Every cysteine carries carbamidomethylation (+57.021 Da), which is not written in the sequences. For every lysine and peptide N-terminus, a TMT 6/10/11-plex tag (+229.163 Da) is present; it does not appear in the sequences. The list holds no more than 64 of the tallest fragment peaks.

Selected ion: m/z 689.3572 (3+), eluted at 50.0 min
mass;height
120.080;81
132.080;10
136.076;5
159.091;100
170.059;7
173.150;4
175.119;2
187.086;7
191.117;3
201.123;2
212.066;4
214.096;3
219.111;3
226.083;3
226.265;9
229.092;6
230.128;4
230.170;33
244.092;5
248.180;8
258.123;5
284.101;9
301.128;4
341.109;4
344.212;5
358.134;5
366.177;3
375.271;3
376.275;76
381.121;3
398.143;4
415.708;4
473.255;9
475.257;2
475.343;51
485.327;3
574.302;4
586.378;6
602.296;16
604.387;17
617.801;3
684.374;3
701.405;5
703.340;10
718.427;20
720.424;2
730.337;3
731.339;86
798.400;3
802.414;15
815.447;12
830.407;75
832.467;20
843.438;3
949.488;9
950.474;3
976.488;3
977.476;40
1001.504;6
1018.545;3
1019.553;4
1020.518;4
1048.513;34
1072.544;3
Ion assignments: 159.091 imm W, 731.339 b4, 120.080 imm F, 376.275 y1, 830.407 b5, 475.343 y2, 977.476 b6, 1048.513 b7, 230.170 intact tag, 832.467 y5, 718.427 y4, 604.387 y3, 602.296 b3, 802.414 a5, 815.447 y5-NH3, 703.340 a4, 473.255 b2, 229.092 NN internal, 586.378 y3-H2O, 344.212 b1, 701.405 y4-NH3, 358.134 NNE internal, 258.123 AW internal, 244.092 NE internal, 230.128 AW-CO internal, 301.128 WN internal, 1019.553 y6 13C, 1020.518 a7, 574.302 a3, 1018.545 y6, 226.083 NE-H2O internal, 219.111 FA internal, 191.117 FA-CO internal
Interpretation: NEEEVFAWNNEVK (99%)
Modifications: only the fixed ones | Chemical formula: C87[13C]8H142N20[15N]2O29 | Explained intensity: 85% | Bonds covered: 12 of 12 | Protein match: Alpha-aminoadipic semialdehyde dehydrogenase (ALDH7A1, P49419) | Protein positions: 440-452 | Species: Homo sapiens | Residues whose order the peaks leave open: none

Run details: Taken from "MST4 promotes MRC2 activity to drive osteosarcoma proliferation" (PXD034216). Material from Homo sapiens was analysed. The study examines how the kinase MST4 drives osteosarcoma cell proliferation. SaOS-2 osteosarcoma cells overexpressing MST4 were compared with empty-vector control cells (three dish replicates each) by TMT-labelled quantitative proteomics, with follow-up PRM validation and siRNA knockdown of candidate proteins. Experimental condition: strain: SaOS-2; material: osteosarcoma cells; tmt mix: MST4 overexpression and empty vector control, three replicates each. Digestion enzyme: trypsin. Peptides were fragmented with HCD and the spectra were recorded on Orbitrap Fusion.